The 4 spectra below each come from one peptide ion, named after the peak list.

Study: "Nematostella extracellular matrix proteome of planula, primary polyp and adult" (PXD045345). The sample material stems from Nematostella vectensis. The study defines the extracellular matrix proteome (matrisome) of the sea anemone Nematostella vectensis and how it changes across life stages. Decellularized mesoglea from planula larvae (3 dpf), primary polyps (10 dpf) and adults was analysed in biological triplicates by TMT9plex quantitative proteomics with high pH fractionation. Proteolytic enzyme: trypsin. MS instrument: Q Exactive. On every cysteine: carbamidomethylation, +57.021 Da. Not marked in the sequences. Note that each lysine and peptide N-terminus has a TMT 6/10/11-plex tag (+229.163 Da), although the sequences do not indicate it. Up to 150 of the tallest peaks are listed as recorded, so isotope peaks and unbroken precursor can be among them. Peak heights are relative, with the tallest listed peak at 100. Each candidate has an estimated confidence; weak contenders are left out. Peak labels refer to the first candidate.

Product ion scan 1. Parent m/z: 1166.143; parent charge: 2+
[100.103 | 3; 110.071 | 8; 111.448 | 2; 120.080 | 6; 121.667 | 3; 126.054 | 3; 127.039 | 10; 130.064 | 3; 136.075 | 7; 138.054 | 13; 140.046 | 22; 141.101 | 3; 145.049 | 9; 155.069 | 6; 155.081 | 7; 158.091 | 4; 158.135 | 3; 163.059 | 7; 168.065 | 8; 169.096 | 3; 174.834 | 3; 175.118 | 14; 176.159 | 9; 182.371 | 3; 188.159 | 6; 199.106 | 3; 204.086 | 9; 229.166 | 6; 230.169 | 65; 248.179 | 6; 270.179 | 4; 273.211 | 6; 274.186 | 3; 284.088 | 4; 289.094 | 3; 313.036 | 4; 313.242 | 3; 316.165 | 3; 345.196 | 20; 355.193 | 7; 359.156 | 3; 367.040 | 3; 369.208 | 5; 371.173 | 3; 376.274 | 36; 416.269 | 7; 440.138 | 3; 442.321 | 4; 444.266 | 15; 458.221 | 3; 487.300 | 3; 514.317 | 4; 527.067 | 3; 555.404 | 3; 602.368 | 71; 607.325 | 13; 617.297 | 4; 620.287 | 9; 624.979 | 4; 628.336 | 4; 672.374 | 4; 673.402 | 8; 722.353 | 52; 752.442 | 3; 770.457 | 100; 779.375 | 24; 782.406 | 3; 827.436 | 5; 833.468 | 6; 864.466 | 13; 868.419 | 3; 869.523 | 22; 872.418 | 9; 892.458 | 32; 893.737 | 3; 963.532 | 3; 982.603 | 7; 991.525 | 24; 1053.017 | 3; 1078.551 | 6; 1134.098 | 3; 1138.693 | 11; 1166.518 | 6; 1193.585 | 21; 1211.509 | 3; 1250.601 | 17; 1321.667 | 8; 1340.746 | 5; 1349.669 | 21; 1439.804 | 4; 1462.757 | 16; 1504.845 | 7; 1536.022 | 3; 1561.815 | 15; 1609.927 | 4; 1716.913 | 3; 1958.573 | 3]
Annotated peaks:
y1: 376.274
y3: 602.368
y4: 673.402
y5: 770.457
y6: 869.523
y7: 982.603
y9: 1138.693
y11: 1340.746
y12: 1439.804
y14: 1609.927
b1: 345.196
b2: 444.266
b3: 607.325
b4: 722.353
b5: 779.375
b6: 892.458
b7: 991.525
b8: 1078.551
b9: 1193.585
b10: 1250.601
b11: 1349.669
b12: 1462.757
b13: 1561.815
y2-H2O: 487.300
y5-H2O: 752.442
a2: 416.269
a6: 864.466
a7: 963.532
a11: 1321.667
internal-PA-CO: 141.101
internal-PA: 169.096
internal-GLV: 270.179
internal-VSDG: 359.156
imm(Y): 136.075
whole tag: 230.169
Match: DVYDGLVSDGVIVPAPEK, very high
Modifications: only the fixed ones | Share of listed intensity explained: 67% | Order not shown by the fragments: P16-E17

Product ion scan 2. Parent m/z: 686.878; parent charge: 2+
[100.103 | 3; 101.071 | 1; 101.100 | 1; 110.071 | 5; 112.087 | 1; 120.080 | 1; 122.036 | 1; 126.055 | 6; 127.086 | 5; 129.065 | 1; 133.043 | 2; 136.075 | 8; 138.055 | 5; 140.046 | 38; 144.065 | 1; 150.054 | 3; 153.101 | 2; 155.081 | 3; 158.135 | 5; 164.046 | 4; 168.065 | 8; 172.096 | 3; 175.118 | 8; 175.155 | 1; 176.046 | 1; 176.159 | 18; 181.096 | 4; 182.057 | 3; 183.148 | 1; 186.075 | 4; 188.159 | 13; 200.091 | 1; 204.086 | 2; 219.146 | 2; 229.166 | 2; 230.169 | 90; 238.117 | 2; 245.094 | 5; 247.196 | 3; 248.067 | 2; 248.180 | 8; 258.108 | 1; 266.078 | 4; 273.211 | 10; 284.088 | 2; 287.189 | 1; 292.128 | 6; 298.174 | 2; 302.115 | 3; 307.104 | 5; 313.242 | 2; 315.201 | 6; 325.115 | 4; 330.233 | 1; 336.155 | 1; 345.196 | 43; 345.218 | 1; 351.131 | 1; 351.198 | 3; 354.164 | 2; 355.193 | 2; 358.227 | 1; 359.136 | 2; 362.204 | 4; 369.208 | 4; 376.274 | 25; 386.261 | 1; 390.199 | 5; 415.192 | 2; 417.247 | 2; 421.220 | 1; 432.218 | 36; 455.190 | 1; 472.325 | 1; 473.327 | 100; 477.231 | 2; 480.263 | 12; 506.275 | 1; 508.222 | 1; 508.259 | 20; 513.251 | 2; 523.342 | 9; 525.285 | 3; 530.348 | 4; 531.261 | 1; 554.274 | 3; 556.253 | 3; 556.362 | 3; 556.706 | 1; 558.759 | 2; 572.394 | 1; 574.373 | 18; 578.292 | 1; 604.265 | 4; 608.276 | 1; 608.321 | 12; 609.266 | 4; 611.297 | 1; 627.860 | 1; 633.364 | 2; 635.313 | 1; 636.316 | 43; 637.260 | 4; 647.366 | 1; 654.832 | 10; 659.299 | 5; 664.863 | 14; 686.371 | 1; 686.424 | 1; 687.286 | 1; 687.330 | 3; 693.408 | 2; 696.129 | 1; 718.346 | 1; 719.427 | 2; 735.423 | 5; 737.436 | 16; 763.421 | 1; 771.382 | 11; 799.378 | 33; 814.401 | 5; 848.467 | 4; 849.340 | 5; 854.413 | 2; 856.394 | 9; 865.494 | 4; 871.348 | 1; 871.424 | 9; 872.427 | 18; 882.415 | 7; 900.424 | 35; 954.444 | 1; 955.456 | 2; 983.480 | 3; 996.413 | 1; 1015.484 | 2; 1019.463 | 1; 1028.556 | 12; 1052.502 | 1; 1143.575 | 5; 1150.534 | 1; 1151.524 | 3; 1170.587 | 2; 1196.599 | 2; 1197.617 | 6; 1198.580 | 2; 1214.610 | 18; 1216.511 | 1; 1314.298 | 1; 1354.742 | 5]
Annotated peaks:
y1: 376.274
y2: 473.327
y3: 574.373
y4: 737.436
y5: 865.494
y6: 1028.556
b1: 345.196
b2: 508.259
b3: 636.316
b4: 799.378
b5: 900.424
y3-H2O: 556.362
y4-H2O: 719.427
y5-NH3: 848.467
b5-H2O: 882.415
a2: 480.263
a3: 608.321
a4: 771.382
a5: 872.427
internal-YQ: 292.128
internal-YQY: 455.190
imm(Q): 101.071
imm(Y): 136.075
whole tag: 230.169
Match: DYQYTPK, very high
Modifications: only the fixed ones | Share of listed intensity explained: 53% | Order not shown by the fragments: none

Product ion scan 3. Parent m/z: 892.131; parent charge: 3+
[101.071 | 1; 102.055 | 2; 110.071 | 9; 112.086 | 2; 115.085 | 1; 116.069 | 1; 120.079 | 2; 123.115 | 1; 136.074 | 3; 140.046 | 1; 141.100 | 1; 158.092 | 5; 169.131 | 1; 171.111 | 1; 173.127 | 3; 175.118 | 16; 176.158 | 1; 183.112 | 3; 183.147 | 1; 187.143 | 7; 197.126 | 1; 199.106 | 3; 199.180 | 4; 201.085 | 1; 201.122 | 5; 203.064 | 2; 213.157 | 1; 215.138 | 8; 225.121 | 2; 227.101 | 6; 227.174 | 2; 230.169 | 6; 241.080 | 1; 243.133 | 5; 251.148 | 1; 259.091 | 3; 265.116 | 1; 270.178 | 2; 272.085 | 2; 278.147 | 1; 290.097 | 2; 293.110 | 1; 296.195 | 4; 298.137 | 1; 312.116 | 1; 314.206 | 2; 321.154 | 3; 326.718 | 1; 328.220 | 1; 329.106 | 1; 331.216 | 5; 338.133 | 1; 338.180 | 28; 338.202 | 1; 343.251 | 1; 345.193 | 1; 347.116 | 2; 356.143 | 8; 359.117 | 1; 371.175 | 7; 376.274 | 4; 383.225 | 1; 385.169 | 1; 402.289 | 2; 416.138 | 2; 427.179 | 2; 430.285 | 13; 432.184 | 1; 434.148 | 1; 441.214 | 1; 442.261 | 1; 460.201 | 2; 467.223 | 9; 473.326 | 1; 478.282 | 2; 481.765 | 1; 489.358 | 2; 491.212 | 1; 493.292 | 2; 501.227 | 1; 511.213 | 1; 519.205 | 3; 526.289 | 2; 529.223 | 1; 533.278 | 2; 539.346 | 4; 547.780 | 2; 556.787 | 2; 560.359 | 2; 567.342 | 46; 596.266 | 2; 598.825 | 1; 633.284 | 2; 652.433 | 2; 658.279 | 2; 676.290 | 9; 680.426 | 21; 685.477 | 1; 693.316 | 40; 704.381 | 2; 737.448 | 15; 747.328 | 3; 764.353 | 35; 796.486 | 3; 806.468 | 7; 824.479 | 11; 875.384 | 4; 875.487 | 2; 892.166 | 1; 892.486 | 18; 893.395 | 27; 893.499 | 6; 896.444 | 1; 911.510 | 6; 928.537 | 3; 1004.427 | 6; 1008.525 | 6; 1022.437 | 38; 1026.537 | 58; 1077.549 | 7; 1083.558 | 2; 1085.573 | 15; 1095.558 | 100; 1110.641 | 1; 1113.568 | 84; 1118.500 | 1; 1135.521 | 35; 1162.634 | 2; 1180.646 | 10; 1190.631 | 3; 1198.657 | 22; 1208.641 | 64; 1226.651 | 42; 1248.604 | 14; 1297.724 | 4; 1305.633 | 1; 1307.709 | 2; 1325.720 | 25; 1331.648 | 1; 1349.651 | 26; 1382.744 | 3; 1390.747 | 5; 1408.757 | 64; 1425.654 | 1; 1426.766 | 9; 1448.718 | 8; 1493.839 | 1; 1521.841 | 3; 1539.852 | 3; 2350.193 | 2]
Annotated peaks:
y1: 175.118
y2: 338.180
y3: 467.223
y4: 596.266
y5: 693.316
y6: 764.353
y8: 1022.437
y9: 1135.521
y10: 1248.604
y11: 1349.651
y12: 1448.718
b1: 331.216
b2: 430.285
b3: 567.342
b4: 680.426
b5: 737.448
b6: 824.479
b7: 911.510
b8: 1026.537
b9: 1113.568
b10: 1226.651
b11: 1325.720
b12: 1426.766
b13: 1539.852
y1-NH3: 158.092
y2-NH3: 321.154
y5-NH3: 676.290
y6-NH3: 747.328
y7-H2O: 875.384
y8-H2O: 1004.427
y9-NH3: 1118.500
y11-H2O: 1331.648
b6-H2O: 806.468
b8-H2O: 1008.525
b9-H2O: 1095.558
b10-H2O: 1208.641
b11-H2O: 1307.709
b12-H2O: 1408.757
b13-H2O: 1521.841
a2: 402.289
a3: 539.346
a4: 652.433
a6: 796.486
a9: 1085.573
a10: 1198.657
a11: 1297.724
internal-IG: 171.111
internal-SL-CO: 173.127
internal-SL-H2O: 183.112
internal-TL-CO: 187.143
internal-TL-H2O: 197.126
internal-PE-CO: 199.106
internal-LL-CO: 199.180
internal-EA: 201.085
internal-SL: 201.122
internal-SD: 203.064
internal-LV: 213.157
internal-TL: 215.138
internal-LE-H2O: 225.121
internal-PE: 227.101
internal-LL: 227.174
internal-EE-H2O: 241.080
internal-LE: 243.133
internal-HI: 251.148
internal-EE: 259.091
internal-EY-CO: 265.116
internal-SSD-H2O: 272.085
internal-SSD: 290.097
internal-EY: 293.110
internal-LVT-H2O: 296.195
internal-EAP: 298.137
internal-LVT: 314.206
internal-TLL: 328.220
internal-PEE-H2O: 338.133
internal-GSSD: 347.116
internal-PEE: 356.143
internal-EEAP: 427.179
internal-PEEY: 519.205
imm(E): 102.055
imm(H): 110.071
imm(R-NH3): 112.086
imm(Y): 136.074
whole tag: 230.169
Match: TVHIGSSDSLVTLLEEAPEEYR, very high
Modifications: only the fixed ones | Share of listed intensity explained: 86% | Order not shown by the fragments: none

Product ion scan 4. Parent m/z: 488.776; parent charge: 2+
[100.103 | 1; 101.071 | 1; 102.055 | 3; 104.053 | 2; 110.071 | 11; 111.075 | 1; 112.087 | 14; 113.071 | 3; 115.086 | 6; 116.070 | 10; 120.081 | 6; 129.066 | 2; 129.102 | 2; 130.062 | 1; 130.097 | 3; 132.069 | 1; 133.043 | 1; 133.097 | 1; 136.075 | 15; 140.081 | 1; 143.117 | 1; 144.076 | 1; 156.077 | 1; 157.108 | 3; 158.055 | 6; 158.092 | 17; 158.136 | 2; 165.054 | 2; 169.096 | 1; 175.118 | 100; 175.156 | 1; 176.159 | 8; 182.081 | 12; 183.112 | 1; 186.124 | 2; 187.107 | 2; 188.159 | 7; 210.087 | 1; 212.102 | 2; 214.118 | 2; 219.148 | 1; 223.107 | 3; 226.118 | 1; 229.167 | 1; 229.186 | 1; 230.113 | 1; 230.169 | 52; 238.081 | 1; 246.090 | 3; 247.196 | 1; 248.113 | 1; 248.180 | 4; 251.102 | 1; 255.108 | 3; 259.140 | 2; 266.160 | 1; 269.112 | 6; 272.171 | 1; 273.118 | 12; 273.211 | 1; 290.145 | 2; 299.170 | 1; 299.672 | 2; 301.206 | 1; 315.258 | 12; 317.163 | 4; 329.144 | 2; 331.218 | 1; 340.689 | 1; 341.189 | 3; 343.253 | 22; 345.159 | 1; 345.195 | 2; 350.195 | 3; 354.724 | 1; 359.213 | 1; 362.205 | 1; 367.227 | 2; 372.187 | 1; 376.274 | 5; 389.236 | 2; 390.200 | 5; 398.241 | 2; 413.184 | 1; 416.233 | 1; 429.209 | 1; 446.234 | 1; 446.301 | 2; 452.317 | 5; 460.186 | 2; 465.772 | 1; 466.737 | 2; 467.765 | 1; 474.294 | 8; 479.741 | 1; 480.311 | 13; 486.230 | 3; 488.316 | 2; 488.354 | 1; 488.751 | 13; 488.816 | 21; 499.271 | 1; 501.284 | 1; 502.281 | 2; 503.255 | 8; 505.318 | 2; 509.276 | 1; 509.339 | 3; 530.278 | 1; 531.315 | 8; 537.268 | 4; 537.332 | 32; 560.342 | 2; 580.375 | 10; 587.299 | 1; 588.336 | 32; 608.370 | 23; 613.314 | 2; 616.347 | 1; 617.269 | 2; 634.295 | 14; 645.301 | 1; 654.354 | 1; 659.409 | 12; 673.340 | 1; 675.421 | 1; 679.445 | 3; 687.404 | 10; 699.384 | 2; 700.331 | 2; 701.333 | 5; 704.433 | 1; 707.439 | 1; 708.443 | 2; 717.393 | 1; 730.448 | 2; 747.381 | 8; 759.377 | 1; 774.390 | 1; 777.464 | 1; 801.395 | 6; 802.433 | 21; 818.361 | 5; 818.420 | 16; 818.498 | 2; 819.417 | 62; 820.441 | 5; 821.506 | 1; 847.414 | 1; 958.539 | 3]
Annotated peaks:
y1: 175.118
y2: 290.145
y4: 446.234
y5: 503.255
y6: 634.295
b1: 343.253
b2: 474.294
b3: 531.315
b4: 588.336
b5: 687.404
b6: 802.433
y1-H2O: 157.108
y1-NH3: 158.092
y2-NH3: 273.118
y3-NH3: 372.187
y4-NH3: 429.209
y5-NH3: 486.230
y6-NH3: 617.269
a1: 315.258
a2: 446.301
a4: 560.342
a5: 659.409
internal-GGV: 214.118
internal-MGG: 246.090
internal-GGVD: 329.144
internal-MGGV: 345.159
imm(M): 104.053
imm(R-NH3): 112.087
whole tag: 230.169
Match: LMGGVDR, very high
Modifications: only the fixed ones | Share of listed intensity explained: 44% | Order not shown by the fragments: none